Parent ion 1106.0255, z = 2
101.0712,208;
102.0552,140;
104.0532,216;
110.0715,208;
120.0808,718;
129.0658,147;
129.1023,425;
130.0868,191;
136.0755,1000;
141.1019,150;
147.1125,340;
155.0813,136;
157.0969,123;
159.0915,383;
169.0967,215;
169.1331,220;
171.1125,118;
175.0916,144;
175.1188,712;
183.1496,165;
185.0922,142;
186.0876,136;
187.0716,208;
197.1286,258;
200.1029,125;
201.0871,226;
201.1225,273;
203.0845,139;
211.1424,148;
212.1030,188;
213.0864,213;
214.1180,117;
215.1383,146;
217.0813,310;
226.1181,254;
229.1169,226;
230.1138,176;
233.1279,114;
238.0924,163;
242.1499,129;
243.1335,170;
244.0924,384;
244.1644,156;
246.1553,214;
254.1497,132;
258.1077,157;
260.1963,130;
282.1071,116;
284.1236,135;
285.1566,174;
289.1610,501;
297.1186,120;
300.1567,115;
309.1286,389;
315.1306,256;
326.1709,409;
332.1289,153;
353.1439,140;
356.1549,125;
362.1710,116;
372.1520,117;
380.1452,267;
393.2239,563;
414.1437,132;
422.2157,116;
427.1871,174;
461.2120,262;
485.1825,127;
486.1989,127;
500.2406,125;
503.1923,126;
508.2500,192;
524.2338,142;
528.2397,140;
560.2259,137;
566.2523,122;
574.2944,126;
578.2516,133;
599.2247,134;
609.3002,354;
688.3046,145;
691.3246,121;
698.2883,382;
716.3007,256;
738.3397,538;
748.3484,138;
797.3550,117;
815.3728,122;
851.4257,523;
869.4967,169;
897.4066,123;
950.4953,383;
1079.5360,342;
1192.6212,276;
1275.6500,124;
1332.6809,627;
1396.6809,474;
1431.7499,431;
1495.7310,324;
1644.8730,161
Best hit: GMGGEAGGVVGM[+15.9949]LEVIETDFAR, almost certain, 99%
PTMs: oxidation on M12; Calculated monoisotopic mass: 2210.0348 Da; Precursor error: +0.8 ppm; Intensity explained: 43%; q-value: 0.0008; Residues the ladder does not order: G1-A6, G7-V9, G11-M12
Identified fragments: E immonium at 102.0552, M immonium at 104.0532, F immonium at 120.0808, y1 at 175.1188, int. AGG at 186.0876, int. GGV at 214.1180, int. GGE at 244.0924, y2 at 246.1553, int. GEA at 258.1077, int. AGGV at 285.1566, int. GGEA at 315.1306, y3 at 393.2239, b5-H2O at 414.1437, b6-H2O at 485.1825, b6 at 503.1923, y4 at 508.2500, b8-H2O at 599.2247, y5 at 609.3002, a9 at 688.3046, b9-H2O at 698.2883, b9 at 716.3007, y6 at 738.3397, b10-H2O at 797.3550, b10 at 815.3728, y7 at 851.4257, y8 at 950.4953, y9 at 1079.5360, y10 at 1192.6212, y11-CH4SO at 1275.6500, y12-CH4SO at 1332.6809, y12 at 1396.6809, y13-CH4SO at 1431.7499, y13 at 1495.7310

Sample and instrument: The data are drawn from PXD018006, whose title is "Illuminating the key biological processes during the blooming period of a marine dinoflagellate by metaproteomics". Source species: Prorocentrum donghaiense. Trypsin digestion, Strata-X C18 desalting, high-pH reversed-phase fractionation into 10 fractions, each analysed twice by nano-LC-MS/MS on a Q Exactive HF, data-dependent top-30 acquisition, label-free. For digestion, trypsin was used. Mass spectrometer Q Exactive HF, fragmentation HCD.